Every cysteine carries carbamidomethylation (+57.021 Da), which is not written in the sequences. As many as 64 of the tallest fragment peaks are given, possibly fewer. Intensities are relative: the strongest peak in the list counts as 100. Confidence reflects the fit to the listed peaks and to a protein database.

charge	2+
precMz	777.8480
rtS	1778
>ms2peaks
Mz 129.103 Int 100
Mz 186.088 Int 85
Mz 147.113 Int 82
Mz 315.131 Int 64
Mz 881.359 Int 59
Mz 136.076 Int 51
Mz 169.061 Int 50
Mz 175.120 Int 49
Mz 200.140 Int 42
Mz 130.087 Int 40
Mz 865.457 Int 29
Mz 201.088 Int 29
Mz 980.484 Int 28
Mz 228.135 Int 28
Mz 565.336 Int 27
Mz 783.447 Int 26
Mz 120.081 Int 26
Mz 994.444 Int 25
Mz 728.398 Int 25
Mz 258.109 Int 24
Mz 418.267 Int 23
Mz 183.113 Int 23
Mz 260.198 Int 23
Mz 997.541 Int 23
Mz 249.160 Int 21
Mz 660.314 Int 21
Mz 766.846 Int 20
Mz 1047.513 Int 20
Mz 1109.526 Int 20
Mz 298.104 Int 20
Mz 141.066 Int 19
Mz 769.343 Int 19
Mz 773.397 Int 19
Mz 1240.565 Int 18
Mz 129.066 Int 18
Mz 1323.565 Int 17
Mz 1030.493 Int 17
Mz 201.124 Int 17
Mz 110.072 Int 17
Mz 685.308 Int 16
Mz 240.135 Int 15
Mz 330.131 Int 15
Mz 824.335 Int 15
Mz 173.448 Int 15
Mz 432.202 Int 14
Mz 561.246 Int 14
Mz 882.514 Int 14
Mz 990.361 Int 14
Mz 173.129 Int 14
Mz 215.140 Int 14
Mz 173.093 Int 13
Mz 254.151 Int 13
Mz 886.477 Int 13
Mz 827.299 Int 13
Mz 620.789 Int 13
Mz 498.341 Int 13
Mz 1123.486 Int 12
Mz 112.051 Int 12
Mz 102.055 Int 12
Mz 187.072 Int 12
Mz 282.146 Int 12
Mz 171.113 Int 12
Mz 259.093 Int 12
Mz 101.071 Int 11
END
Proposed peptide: GQEMEDHYFGTIK
Match probability: 0.99
Modified residues: none | Chemical formula: C68H99N17O23S | Precursor mass error: -0.4 ppm | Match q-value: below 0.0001
Peaks accounted for:
- 101.071: immonium Q
- 102.055: immonium E
- 110.072: immonium H
- 120.081: immonium F
- 129.103: y1-H2O
- 130.087: y1-NH3
- 136.076: immonium Y
- 147.113: y1
- 169.061: b2-NH3
- 186.088: b2
- 215.140: TI internal
- 258.109: QE internal
- 260.198: y2
- 298.104: b3-NH3
- 315.131: b3
- 418.267: y4
- 565.336: y5
- 620.789: y10(2+)
- 685.308: y11(2+)
- 728.398: y6
- 769.343: precursor-NH3(2+)
- 827.299: b7
- 865.457: y7
- 980.484: y8
- 990.361: b8
- 1109.526: y9
- 1240.565: y10

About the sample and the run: The sample: organism: mouse cecal microbiota; treatment: 100% U-13C glucose labelling; medium: deoxygenated M9 medium with 0.3 g/L sodium thioglycolate; setting: anaerobic incubation. Digested with trypsin. Acquisition: HCD on Orbitrap Fusion Lumos.